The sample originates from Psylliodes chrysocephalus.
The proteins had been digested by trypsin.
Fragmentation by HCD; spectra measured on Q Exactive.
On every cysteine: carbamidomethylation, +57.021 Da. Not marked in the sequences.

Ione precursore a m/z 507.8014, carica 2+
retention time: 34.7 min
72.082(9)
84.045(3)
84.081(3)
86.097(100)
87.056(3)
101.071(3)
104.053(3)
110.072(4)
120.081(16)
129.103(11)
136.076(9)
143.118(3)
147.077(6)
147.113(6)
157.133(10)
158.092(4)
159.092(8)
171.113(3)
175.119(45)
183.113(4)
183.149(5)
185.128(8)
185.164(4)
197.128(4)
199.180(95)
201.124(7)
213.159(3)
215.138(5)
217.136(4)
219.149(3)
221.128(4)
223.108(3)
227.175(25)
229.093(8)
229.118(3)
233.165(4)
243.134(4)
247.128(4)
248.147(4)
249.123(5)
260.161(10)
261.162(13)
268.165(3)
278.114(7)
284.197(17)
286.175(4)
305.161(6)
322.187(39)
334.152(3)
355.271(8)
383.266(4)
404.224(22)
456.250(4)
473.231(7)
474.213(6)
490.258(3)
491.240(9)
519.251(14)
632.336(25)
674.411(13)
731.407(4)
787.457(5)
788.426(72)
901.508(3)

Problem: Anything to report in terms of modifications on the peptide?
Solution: No modification to report.

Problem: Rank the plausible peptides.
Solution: LIGVIDAGTR, probability 0.99

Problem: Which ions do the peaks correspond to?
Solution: 86.10 = Imm-L/I, 199.18 = a2, 788.43 = y8, 175.12 = y1, 227.18 = b2, 632.34 = y6, 404.22 = y4, 284.20 = b3, 519.25 = y5, 72.08 = Imm-V, 355.27 = a4, 201.12 = ID-CO internal, 158.09 = y1-NH3, 731.41 = y7, 383.27 = b4, 185.16 = VI-CO internal, 171.11 = IG internal, 143.12 = IG-CO internal, 213.16 = VI internal, 229.12 = ID internal, 901.51 = y9